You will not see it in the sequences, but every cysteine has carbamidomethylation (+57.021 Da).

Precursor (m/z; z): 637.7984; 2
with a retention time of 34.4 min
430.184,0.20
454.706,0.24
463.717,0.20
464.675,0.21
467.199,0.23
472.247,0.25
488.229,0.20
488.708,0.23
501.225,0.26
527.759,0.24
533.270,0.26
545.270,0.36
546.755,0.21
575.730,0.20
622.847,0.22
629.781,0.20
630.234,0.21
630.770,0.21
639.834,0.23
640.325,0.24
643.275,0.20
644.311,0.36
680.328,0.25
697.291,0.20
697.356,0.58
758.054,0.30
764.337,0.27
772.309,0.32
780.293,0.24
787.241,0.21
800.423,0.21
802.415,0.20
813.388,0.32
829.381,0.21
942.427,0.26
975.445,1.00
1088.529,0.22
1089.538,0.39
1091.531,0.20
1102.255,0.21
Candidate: DAIYDHINEGK (prob. 0.70)
Annotated peaks: y8+ at 975.45, y6+ at 697.36, b8+ at 942.43, y6-NH3+ at 680.33, y9+ at 1088.53, y4-NH3+ at 430.18, y8++ at 488.23, b6-H2O+ at 697.29

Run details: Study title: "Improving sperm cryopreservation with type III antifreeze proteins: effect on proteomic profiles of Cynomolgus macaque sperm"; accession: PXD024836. Proteins were digested with trypsin. These spectra were measured on timsTOF Pro.